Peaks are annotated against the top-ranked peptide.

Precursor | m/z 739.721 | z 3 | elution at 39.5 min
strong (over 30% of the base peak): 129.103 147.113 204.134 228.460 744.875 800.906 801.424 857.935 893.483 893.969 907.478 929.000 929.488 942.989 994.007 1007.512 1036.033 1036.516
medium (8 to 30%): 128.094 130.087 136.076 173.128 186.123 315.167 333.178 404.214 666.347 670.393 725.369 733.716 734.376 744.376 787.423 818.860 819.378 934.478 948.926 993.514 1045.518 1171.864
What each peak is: {"147.113": "y1", "204.134": "y2", "333.178": "y3", "404.214": "y4", "666.347": "y13(2+)", "670.393": "b6", "744.376": "b14(2+)", "800.906": "b15(2+)", "857.935": "b16(2+)", "907.478": "b17(2+)", "942.989": "b18(2+)", "1007.512": "b19(2+)", "1036.033": "b20(2+)", "129.103": "y1-18", "130.087": "y1-17", "186.123": "y2-18", "315.167": "y3-18", "934.478": "b18-17(2+)", "733.716": "precursor-18(3+)", "744.875": "b14(2+) iso1"}
Putative peptide: RATVLESEGTRESAINVAEGK (confidence 90%)
Modified residues: none
Chemical formula: C91H157N29O35
Calculated mass: 2216.1397 Da
Share of listed intensity explained: 61%
Bonds covered: 9 of 20
Protein: Stomatin-like protein 2, mitochondrial (STOML2, Q9UJZ1)
Organism: Homo sapiens
Precursor neutral mass: 2216.141 Da
Order taken from the database: R1-E6, S7-E8, G9-A14

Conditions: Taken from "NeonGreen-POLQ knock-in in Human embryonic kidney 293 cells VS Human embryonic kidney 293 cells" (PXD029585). The analysed material came from Homo sapiens. The sample: strain: HEK-293T; material: nuclear extract; extract: mNeonGreen-Trap immunoprecipitation. The sample was digested using trypsin. Spectra from Orbitrap Exploris 480, fragmentation method HCD.